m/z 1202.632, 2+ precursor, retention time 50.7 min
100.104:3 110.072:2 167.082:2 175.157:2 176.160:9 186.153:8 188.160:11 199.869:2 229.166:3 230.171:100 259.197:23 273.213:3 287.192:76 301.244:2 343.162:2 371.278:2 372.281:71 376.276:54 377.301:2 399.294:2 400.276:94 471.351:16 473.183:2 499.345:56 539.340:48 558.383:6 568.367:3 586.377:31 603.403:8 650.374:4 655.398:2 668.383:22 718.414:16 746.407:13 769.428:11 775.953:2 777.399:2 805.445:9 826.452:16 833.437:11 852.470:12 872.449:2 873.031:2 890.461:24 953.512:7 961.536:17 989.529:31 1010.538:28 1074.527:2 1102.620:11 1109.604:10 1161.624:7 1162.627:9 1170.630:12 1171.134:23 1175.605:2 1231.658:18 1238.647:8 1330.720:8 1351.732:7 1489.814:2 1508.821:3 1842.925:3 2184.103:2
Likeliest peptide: [+229.1629]-GIVSC[+57.0215]SGVLEVGTM[+15.9949]TEYK[+229.1629]
Conf.: 99%
PTMs: a TMT 6/10/11-plex tag on the N-terminus, carbamidomethylation on C5, oxidation on M14 and a TMT 6/10/11-plex tag on K18
Theoretical neutral mass: 2403.2431 Da
Bond coverage: 15 of 17
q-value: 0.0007
Source protein: Alpha-protein kinase 3 (Alpk3, Q924C5)
Protein positions: 159-176
Observed mass: 2403.249 Da
Identified fragments: 230.171 (whole tag) | 400.276 (b2) | 287.192 (b1) | 372.281 (a2) | 499.345 (b3) | 376.276 (y1) | 539.340 (y2) | 989.529 (b8) | 586.377 (b4) | 1010.538 (y7-CH4SO) | 890.461 (b7) | 259.197 (a1) | 1171.134 (precursor-CH4SO 2+ isotope) | 668.383 (y3) | 1231.658 (b10) | 961.536 (a8) | 471.351 (a3) | 718.414 (a5) | 746.407 (b5) | 852.470 (y5-CH4SO) | 1170.630 (precursor-CH4SO 2+) | 769.428 (y4) | 1102.620 (b9) | 833.437 (b6) | 1109.604 (y8-CH4SO) | 805.445 (a6) | 1238.647 (y9-CH4SO) | 1330.720 (b11) | 1351.732 (y10-CH4SO) | 953.512 (y6-CH4SO) | 558.383 (a4) | 650.374 (y3-H2O) | 568.367 (b4-H2O) | 872.449 (b7-H2O) | 1074.527 (y7)

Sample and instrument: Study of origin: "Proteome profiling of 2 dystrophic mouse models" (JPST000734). The sample was taken from Mus musculus. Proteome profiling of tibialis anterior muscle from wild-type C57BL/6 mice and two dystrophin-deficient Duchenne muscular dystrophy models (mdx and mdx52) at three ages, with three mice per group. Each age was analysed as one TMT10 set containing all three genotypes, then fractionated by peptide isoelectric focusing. Conditions of this sample: strain: C57BL/6 background; material: tibialis anterior muscle; health: mixed: healthy and Duchenne muscular dystrophy models; time: 16 weeks of age; multiplexed genotypes: wild type, mdx, mdx52 (3 mice each); fraction: IEF fraction 57. Digested with trypsin. Acquisition details: instrument Q Exactive, fragmentation HCD.